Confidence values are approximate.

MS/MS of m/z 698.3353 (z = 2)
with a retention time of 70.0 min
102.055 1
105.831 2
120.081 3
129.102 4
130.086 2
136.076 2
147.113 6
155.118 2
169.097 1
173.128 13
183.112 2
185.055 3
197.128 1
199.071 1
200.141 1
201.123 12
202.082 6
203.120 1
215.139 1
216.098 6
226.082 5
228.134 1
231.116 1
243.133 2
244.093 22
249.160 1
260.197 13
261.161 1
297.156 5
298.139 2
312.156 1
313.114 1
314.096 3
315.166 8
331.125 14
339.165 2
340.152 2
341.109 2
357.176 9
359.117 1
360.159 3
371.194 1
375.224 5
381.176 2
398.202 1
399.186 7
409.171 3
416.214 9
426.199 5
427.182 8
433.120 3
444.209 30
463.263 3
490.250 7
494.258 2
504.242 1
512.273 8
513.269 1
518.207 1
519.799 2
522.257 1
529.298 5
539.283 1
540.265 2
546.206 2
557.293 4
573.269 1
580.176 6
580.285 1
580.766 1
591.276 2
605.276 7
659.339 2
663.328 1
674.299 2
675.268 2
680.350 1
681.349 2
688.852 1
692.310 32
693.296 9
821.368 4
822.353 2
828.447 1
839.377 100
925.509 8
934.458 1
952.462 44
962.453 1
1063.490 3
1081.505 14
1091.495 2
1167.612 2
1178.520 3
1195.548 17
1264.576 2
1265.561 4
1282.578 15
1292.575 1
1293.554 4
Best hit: ISNEIFSDDDLK (low); LSNEIFSDDDLK (low)
Precursor neutral mass: 1394.656 Da
Fragment annotation (top candidate):
102.055 → immonium E
120.081 → immonium F
129.102 → y1-H2O
130.086 → y1-NH3
147.113 → y1
173.128 → a2
183.112 → b2-H2O
201.123 → b2
202.082 → int(SN)
215.139 → int(EI-CO)
216.098 → int(NE-CO)
226.082 → int(NE-H2O)
243.133 → int(EI)
244.093 → int(NE)
260.197 → y2
261.161 → int(IF)
297.156 → b3-H2O
298.139 → b3-NH3
313.114 → int(SNE-H2O)
315.166 → b3
331.125 → int(SNE)
339.165 → int(NEI-H2O)
357.176 → int(NEI)
375.224 → y3
416.214 → a4
426.199 → b4-H2O
427.182 → b4-NH3
433.120 → int(SDDD)
444.209 → b4
490.250 → y4
504.242 → int(NEIF)
529.298 → a5
539.283 → b5-H2O
540.265 → b5-NH3
557.293 → b5
605.276 → y5
674.299 → y6-H2O
692.310 → y6
821.368 → y7-H2O
822.353 → y7-NH3
839.377 → y7
934.458 → y8-H2O
952.462 → y8
1063.490 → y9-H2O
1081.505 → y9
1178.520 → y10-NH3
1195.548 → y10
1264.576 → y11-H2O
1265.561 → y11-NH3
1282.578 → y11

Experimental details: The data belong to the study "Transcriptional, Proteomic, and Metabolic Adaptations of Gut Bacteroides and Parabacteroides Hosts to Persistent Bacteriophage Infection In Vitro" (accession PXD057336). Digestion was done with trypsin. Instrument used: Orbitrap Exploris 480. Fragmentation used: HCD.